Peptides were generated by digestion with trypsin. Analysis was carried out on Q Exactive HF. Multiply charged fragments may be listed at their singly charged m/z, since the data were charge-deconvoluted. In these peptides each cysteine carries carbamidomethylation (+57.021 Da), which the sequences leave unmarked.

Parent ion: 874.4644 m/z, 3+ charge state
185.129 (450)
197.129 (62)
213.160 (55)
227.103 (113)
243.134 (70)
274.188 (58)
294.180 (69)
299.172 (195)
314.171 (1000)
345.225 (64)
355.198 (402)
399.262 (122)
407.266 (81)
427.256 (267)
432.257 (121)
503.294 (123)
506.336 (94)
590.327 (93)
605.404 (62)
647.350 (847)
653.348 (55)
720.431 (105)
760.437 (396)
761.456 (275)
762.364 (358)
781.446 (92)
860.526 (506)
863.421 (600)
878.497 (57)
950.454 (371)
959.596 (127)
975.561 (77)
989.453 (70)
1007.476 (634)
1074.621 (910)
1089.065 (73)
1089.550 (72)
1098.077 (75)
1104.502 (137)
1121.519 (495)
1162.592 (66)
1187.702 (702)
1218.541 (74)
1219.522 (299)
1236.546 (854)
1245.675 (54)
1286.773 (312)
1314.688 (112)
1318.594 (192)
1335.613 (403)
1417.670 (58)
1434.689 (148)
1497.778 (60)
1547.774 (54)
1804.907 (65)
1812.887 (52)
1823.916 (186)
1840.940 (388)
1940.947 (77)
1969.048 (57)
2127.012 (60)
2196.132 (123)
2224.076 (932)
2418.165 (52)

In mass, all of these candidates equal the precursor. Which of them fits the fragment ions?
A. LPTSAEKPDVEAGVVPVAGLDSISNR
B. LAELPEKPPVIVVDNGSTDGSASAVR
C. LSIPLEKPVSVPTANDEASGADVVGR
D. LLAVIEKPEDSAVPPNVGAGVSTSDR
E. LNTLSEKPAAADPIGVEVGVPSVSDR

The answer is B.

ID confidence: 0.99
Fragment annotation: 314.171 b3, 1074.621 b10, 1236.546 y13, 647.350 y7, 1187.702 b11, 1007.476 y11, 863.421 y9, 1121.519 y12, 185.129 b2, 1335.613 y14, 355.198 internal-PEK, 1840.940 y19, 950.454 y10, 1286.773 b12, 1219.522 y13-NH3, 427.256 b4, 1318.594 y14-NH3, 1823.916 y19-NH3, 1434.689 y15, 1104.502 y12-NH3, 503.294 y5, 399.262 a4, 432.257 y4, 227.103 internal-PE, 506.336 internal-PPVIV, 590.327 y6, 781.446 b7, 407.266 internal-PPVI, 975.561 b9, 1098.077 y22++, 1218.541 y13-H2O, 1089.065 y22-H2O++, 1089.550 y22-NH3++, 243.134 internal-EL, 294.180 internal-PPV, 345.225 y3, 197.129 internal-PV, 605.404 internal-PPVIVV, 274.188 y2, 1417.670 y15-NH3, 1969.048 y20, 878.497 b8, 213.160 internal-VI, 653.348 b6, 1547.774 y16